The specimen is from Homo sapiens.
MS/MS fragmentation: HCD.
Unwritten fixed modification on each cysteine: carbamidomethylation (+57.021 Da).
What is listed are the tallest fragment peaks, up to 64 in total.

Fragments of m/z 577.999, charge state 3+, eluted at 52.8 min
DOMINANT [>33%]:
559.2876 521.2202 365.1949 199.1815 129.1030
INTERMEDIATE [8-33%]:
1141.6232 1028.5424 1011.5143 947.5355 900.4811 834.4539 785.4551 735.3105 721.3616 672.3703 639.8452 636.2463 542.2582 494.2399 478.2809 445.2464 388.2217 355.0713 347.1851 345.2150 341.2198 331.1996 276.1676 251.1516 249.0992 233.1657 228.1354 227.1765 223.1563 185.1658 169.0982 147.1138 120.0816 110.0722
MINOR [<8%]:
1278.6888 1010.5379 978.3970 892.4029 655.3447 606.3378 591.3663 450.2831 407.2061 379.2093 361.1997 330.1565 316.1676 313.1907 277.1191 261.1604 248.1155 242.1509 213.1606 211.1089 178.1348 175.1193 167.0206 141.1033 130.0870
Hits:
1. LIVQHIQDILNGGPSK (high)
Modifications: none | Formula: C77H130N22O23 | Theoretical neutral mass: 1730.9679 Da | Backbone bonds with an ion: 12 of 15 | Source protein: Uridine-cytidine kinase 2 (UCK2, Q9BZX2) | Protein positions: 220-235 | Precursor neutral mass: 1730.975 Da
Matched peaks:
110.0722  H immonium
129.1030  y1-H2O
130.0870  y1-NH3
147.1138  y1
185.1658  int IV-CO
199.1815  a2
213.1606  int IV
223.1563  int HI-CO
227.1765  b2
228.1354  int VQ
242.1509  int IQ
251.1516  int HI
313.1907  y3-H2O
331.1996  y3
341.2198  int IVQ
365.1949  int VQH
379.2093  int QHI
388.2217  y4
445.2464  y5
478.2809  int IVQH
494.2399  int HIQD
542.2582  y6-NH3
559.2876  y6
591.3663  b5
639.8452  y12²⁺
655.3447  y7-NH3
672.3703  y7
785.4551  y8
900.4811  y9
947.5355  b8
1010.5379  y10-H2O
1011.5143  y10-NH3
1028.5424  y10
1141.6232  y11
1278.6888  y12